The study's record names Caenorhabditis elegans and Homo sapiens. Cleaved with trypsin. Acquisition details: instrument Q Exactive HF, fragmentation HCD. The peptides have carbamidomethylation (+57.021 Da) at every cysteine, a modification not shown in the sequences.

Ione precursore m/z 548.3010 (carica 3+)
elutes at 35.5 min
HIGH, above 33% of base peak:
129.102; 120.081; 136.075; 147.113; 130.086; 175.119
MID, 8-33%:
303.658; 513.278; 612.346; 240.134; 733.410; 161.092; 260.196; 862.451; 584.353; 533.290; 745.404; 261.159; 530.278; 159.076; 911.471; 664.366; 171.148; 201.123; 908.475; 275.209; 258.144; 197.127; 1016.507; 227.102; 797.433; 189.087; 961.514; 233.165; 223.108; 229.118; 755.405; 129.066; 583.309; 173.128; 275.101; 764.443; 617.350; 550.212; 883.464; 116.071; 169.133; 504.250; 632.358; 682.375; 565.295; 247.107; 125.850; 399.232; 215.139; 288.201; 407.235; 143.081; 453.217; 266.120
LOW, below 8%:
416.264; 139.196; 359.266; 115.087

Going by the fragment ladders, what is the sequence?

Taking the precursor at m/z 548.3010 with its charge of 3+, we get a neutral mass of 1641.881 Da.

The y-ion series, read from the C-terminus, with a start of 19.018 (water plus a proton):
y1 147.113: +128.095 = K
y2 275.209: +128.096 = K
y4 533.290: +258.081 = tentatively E + E
y5 632.358: +99.068 = V
y6 733.410: +101.052 = T
y7 862.451: +129.041 = E
y8 961.514: +99.063 = V
From the last y ion up to MH+: 681.37 = an open gap

The b series is read from the N-terminus and starts from a proton (1.007):
b2 258.144: +257.137 = a mass that would fit E + K, or R + T
b 583.309: +325.165 = an open gap
b 682.375: +99.066 = V

Combined: [gap 257.137][gap 325.165]VVETV[gap 258.081]KK. These steps give only the mass of each gap.

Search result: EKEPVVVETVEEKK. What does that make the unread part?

The gap of 257.137 is EK, calculated 257.138.
The gap of 325.165 is EPV, calculated 325.164.
The gap of 258.081 is EE, calculated 258.085.
Peptide mass: 1641.883 Da (calculated).

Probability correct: 99%
Peak annotations:
147.11 → y1+
275.21 → y2+
533.29 → y4+
632.36 → y5+
733.41 → y6+
862.45 → y7+
961.51 → y8+
258.14 → b2+
583.31 → b5+
682.38 → b6+
129.10 → y1-H2O+
130.09 → y1-NH3+
240.13 → b2-H2O+
565.30 → b5-H2O+
664.37 → b6-H2O+